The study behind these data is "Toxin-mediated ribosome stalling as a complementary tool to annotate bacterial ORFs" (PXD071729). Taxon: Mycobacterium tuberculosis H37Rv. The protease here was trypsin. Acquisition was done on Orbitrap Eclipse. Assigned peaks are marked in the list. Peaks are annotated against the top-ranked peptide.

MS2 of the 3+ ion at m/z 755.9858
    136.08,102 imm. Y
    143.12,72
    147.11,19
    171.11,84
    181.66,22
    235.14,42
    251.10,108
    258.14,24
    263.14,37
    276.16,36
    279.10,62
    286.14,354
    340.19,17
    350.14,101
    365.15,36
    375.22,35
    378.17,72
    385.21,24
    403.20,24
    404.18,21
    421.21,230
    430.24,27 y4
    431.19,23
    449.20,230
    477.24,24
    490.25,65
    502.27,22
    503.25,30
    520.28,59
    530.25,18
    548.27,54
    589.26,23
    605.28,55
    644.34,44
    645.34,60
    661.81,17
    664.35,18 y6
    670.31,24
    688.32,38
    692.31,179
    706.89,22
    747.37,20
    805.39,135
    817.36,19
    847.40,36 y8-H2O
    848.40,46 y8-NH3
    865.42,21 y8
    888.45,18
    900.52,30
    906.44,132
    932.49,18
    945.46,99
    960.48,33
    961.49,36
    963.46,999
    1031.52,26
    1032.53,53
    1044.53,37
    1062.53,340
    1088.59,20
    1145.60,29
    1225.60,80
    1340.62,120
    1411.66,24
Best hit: TNMDEFAMGSSTENSAYGPTR - 0.60 or other - 0.40
Probably mixed in: VADYVGTLSDDVEK [z=2] - y1 (147.11) | b2 (171.11) | y2 (276.16) | b3 (286.14) | y3 (375.22) | b4 (449.20) | y4 (490.25) | b5 (548.27) | y5 (605.28) | y6 (692.31) | y7 (805.39) | y8 (906.44) | y9 (963.46) | y10 (1062.53) | y11 (1225.60) | y12 (1340.62) | y13 (1411.66)